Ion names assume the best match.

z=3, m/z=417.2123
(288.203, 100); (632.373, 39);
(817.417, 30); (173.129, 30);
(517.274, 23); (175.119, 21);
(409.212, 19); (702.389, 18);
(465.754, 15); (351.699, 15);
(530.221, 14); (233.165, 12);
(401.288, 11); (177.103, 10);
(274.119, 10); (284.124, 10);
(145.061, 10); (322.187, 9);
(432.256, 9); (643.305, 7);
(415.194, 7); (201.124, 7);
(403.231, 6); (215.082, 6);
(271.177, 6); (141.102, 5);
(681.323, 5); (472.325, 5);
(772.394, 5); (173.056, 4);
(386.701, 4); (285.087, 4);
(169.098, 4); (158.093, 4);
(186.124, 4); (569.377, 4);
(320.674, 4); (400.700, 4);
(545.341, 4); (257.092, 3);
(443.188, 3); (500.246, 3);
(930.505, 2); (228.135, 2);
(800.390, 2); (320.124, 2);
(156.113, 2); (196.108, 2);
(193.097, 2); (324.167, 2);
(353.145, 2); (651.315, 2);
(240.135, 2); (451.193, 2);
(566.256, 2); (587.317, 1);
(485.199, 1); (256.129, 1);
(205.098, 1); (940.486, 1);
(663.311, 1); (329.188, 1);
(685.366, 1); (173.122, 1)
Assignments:
m/z 175.12: y1
m/z 288.20: y2
m/z 403.23: y3
m/z 517.27: y4
m/z 702.39: y5
m/z 351.70: y5²⁺
m/z 817.42: y6
m/z 409.21: y6²⁺
m/z 930.51: y7
m/z 465.75: y7²⁺
m/z 173.06: b2
m/z 320.12: b3
m/z 158.09: y1-NH3
m/z 271.18: y2-NH3
m/z 500.25: y4-NH3
m/z 685.37: y5-NH3
m/z 800.39: y6-NH3
m/z 400.70: y6-NH3²⁺
m/z 415.19: b4-H2O
m/z 530.22: b5-H2O
m/z 145.06: a2
m/z 177.10: internal-GF-CO
m/z 205.10: internal-GF
Candidate peptides:
* DGFIDK[+57.0215]NDLR (fairly confident)
Modifications: carbamidomethylation on K6
Elemental formula: C53H84N16O19
Theoretical neutral mass: 1248.6099 Da
Bond coverage: 8 of 9
Precursor neutral mass: 1248.615 Da

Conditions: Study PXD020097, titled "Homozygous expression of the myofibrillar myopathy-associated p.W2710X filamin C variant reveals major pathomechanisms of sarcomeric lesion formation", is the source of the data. Taxon: Mus musculus. Conditions of this sample: material: soleus muscle fiber sarcoplasm, laser-microdissected; extract: tryptic digest. enzyme=trypsin. What were the spectra measured on? Q Exactive.